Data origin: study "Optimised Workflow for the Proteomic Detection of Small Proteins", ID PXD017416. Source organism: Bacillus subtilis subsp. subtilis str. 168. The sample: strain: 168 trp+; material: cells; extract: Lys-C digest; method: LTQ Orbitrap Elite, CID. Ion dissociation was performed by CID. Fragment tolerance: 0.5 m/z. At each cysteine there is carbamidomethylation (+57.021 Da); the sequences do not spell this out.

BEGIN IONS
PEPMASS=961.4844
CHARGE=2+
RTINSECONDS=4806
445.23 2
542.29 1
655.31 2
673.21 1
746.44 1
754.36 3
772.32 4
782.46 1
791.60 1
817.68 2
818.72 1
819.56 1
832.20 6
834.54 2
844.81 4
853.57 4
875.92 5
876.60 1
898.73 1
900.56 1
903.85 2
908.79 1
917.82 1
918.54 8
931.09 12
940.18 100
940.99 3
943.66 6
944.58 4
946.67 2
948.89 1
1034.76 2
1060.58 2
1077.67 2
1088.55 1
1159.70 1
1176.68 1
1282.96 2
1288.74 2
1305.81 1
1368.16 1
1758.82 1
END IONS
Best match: TDVTAEEVNEAFK(carb)RAAK
Reliability: 35%
Other candidates: none of these (confidence 65%)
Labelled peaks:
853.57  y15^2+